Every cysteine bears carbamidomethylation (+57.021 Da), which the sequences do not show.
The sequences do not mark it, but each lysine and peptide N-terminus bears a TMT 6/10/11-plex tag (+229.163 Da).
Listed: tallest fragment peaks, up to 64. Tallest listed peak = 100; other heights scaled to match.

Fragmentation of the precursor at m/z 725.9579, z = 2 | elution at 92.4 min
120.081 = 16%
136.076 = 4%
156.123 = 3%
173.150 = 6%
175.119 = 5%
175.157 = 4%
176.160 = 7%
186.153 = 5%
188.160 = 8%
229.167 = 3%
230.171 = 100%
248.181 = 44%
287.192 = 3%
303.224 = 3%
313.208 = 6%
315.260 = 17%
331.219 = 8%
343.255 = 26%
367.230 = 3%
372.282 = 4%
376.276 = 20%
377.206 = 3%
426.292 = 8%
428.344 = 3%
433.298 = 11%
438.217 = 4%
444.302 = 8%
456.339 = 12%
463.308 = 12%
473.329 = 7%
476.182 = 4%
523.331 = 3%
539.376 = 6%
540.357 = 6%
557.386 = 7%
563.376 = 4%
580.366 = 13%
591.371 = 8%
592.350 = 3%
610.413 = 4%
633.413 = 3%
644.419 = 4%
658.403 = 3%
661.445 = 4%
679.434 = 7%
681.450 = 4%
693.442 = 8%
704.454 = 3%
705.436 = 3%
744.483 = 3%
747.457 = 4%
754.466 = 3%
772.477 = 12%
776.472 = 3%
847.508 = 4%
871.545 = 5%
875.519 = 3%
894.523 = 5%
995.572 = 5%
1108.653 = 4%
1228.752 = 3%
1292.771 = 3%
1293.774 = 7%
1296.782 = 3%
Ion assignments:
ion	m/z
y1 +K	376.276
y2 +G	433.298
y3 +F	580.366
y4 +V	679.434
y6 +SQ	894.523
y7 +T	995.572
y8 +I	1108.653
b1 +L	343.255
b2 +I	456.339
b3 +T	557.386
b4 +S	644.419
b5 +Q	772.477
b6 +V	871.545
b3-H2O	539.376
b5-H2O	754.466
a1	315.260
a2	428.344
a5	744.483
imm. F	120.081
whole tag	230.171
Best candidate: LITSQVFGK
How sure: 99%
Calculated monoisotopic mass: 1449.8961 Da
Precursor mass error: +3.5 ppm
Matched intensity: 53%
Cleavages seen: 8 of 8
Probable second peptide in the scan: M[Oxidation]LIAALESK, 2+, precursor 725.44. Ions: y2 463.308, y3 592.350, y4 705.436, y5 776.472, y6 847.508

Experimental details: Taxonomy: Mus musculus. Enzymatic digestion was performed using trypsin. Instrument = Orbitrap Fusion Lumos.